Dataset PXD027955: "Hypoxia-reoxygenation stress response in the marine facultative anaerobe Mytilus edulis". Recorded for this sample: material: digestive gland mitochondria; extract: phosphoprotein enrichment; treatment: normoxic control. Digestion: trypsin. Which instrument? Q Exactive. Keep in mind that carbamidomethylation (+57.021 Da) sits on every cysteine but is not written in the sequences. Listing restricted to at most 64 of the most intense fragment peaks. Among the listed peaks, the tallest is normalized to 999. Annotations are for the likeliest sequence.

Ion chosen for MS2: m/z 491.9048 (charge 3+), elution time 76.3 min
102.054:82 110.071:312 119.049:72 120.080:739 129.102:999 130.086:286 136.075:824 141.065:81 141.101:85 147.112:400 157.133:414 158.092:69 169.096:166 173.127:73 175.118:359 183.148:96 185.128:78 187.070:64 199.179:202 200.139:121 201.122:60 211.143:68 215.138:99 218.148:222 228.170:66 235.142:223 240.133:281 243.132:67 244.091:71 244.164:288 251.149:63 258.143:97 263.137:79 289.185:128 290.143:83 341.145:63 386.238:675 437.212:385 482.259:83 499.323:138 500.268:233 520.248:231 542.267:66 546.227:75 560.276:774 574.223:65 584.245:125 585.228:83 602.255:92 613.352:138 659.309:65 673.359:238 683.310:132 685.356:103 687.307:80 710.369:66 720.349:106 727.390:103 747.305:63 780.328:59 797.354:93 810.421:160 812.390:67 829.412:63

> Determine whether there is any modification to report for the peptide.
Yes, it has oxidation on M8.

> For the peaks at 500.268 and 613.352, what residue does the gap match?
The interval measures 113.084 and matches leucine or isoleucine (L/I), residue mass 113.084.

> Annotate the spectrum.
y1	175.12
y2	290.14
y3	437.21
y4	584.25
y5	747.31
b2	258.14
b4	500.27
b5	613.35
b6	727.39
y1-NH3	158.09
y4-CH4SO	520.25
y5-CH4SO	683.31
y6-CH4SO	797.35
b2-H2O	240.13
b4-H2O	482.26
b6-NH3	710.37
E immonium	102.05
F immonium	120.08
Y immonium	136.08

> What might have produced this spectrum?
KEELLNYM(ox)FDR [0.99]

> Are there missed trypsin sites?
Total missed: 1 (after K1).

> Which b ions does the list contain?
b2, b4, b5 and b6.